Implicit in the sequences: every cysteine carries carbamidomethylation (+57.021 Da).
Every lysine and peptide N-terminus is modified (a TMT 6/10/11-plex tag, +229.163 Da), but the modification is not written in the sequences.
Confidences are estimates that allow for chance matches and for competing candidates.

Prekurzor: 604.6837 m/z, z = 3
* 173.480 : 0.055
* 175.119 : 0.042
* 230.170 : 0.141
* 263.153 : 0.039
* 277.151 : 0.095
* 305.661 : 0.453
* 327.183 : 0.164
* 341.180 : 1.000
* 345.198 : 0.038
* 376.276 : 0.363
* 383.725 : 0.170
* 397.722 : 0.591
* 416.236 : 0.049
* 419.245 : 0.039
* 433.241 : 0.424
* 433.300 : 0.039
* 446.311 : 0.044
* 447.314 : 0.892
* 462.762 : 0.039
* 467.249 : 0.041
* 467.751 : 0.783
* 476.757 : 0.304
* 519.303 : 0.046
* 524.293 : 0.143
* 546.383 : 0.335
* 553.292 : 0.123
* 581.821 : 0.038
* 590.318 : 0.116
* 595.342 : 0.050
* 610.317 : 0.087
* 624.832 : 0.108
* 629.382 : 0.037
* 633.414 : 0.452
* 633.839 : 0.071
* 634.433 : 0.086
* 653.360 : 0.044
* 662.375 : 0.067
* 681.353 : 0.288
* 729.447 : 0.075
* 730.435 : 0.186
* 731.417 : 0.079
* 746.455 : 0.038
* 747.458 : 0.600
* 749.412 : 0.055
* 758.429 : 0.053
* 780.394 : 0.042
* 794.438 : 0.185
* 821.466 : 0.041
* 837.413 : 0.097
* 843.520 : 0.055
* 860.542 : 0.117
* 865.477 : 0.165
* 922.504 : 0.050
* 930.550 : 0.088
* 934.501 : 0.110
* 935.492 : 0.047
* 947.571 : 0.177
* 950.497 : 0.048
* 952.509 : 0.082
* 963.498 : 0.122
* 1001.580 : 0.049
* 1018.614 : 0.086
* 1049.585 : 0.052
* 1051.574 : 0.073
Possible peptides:
1. DAHGALASLNSVAK | almost certain, 99%
Modified residues: only the fixed ones; Calculated monoisotopic mass: 1811.0307 Da; Mass error: -0.8 ppm; Bond coverage: 13 of 13; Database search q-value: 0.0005
Peak assignments:
  376.276 y1
  447.314 y2
  546.383 y3
  633.414 y4
  747.458 y5
  860.542 y6
  947.571 y7
  1018.614 y8
  345.198 b1
  416.236 b2
  553.292 b3
  277.151 b3++
  610.317 b4
  305.661 b4++
  681.353 b5
  341.180 b5++
  794.438 b6
  397.722 b6++
  865.477 b7
  433.241 b7++
  952.509 b8
  476.757 b8++
  590.318 b10++
  633.839 b11++
  729.447 y5-H2O
  730.435 y5-NH3
  843.520 y6-NH3
  930.550 y7-NH3
  1001.580 y8-NH3
  934.501 b8-H2O
  467.751 b8-H2O++
  524.293 b9-H2O++
  624.832 b11-H2O++
  653.360 a5
  230.170 intact tag

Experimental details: Material from Chlamydomonas reinhardtii was analysed. Enzyme used for proteolysis: trypsin. Instrument used: Orbitrap Fusion. Fragmentation used: HCD.